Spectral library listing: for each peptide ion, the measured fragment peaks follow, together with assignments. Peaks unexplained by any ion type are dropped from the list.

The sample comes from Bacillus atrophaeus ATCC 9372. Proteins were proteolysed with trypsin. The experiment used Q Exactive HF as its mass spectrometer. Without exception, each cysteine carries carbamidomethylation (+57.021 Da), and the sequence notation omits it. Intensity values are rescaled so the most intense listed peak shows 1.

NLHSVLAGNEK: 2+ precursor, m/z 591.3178
```text
817.4410,1.000 (y8)
477.7520,0.970 (y9^2)
110.0714,0.942 (Imm-H)
200.1389,0.520 (a2)
954.5021,0.434 (y9)
468.7458,0.423 (y9-H2O^2)
365.1915,0.372 (b3)
347.1819,0.364 (b3-H2O)
730.4088,0.323 (y7)
518.2543,0.304 (y5)
631.3346,0.285 (y6)
129.1020,0.273 (y1-H2O)
86.0969,0.265 (Imm-L/I)
225.0968,0.237 (internal HS)
147.1122,0.230 (y1)
447.2204,0.226 (y4)
84.0812,0.199 (Imm-K-NH3)
582.8040,0.172 (parent-NH3^2)
258.1439,0.161 (y2-H2O)
130.0860,0.140 (y1-NH3)
452.2250,0.117 (b4)
551.2875,0.103 (b5)
582.3091,0.098 (parent-H2O^2)
251.1491,0.085 (internal LH)
348.1720,0.085 (b3-NH3)
437.2477,0.072 (internal LHSV)
102.0556,0.070 (Imm-E)
792.4279,0.064 (b8)
87.0554,0.063 (a1)
276.1513,0.063 (y2)
228.1325,0.059 (b2)
390.1966,0.058 (y3)
735.4136,0.055 (b7)
533.2876,0.054 (b5-H2O)
525.2880,0.053 (y10-H2O^2)
937.4736,0.050 (y9-NH3)
```
Estimated probability: 0.99

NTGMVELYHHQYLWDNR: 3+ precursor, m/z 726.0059
```text
289.1603,1.000 (y2)
216.0972,0.713 (b2)
1131.5253,0.647 (y8)
188.1020,0.552 (a2)
716.3323,0.538 (y10^2)
837.3859,0.531 (y12^2)
994.4698,0.465 (y7)
980.9504,0.457 (y15^2)
828.8710,0.419 (y12-NH3^2)
866.4028,0.403 (y6)
256.0912,0.395 (b3-NH3)
703.3635,0.394 (y5)
886.9323,0.381 (y13^2)
772.8670,0.341 (y11^2)
255.1091,0.336 (b3-H2O)
828.3787,0.330 (y12-H2O^2)
199.0708,0.324 (b2-NH3)
175.1185,0.304 (y1)
952.4491,0.289 (y14^2)
273.1190,0.268 (b3)
```
Estimated probability: 0.99

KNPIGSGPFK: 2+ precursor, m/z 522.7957
```text
129.1023,1.000 (y1-H2O)
802.4441,0.853 (y8)
84.0813,0.537 (Imm-K-NH3)
592.3100,0.283 (y6)
226.1185,0.225 (b2-NH3)
86.0969,0.221 (Imm-L/I)
916.4902,0.179 (y9)
243.1460,0.135 (b2)
401.7285,0.089 (y8^2)
514.2872,0.087 (parent-NH3^2)
448.2550,0.081 (y4)
147.1124,0.079 (y1)
101.1077,0.078 (a1)
705.3920,0.073 (y7)
391.2336,0.058 (y3)
535.2858,0.051 (y5)
654.3561,0.046 (b7)
130.0865,0.045 (y1-NH3)
574.2946,0.044 (y6-H2O)
183.1486,0.042 (internal PI-CO)
899.4587,0.038 (y9-NH3)
898.4810,0.033 (b9)
211.1435,0.032 (internal PI)
340.1964,0.027 (b3)
492.2946,0.025 (b5-H2O)
245.1275,0.024 (internal PF)
225.1341,0.023 (b2-H2O)
120.0819,0.022 (Imm-F)
87.0550,0.021 (Imm-N)
```
Estimated probability: 0.99

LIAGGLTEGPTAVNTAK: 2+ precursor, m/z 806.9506
```text
1088.5468,1.000 (y11)
199.1793,0.910 (a2)
858.4656,0.894 (y9)
801.4359,0.606 (y8)
987.5007,0.602 (y10)
227.1747,0.481 (b2)
129.1017,0.398 (y1-H2O)
1386.7197,0.358 (y15)
1315.6537,0.317 (y14)
1258.6547,0.240 (y13)
299.1708,0.232 (internal IAGG)
412.2515,0.220 (b5)
319.1976,0.172 (y3)
```
Estimated probability: 0.99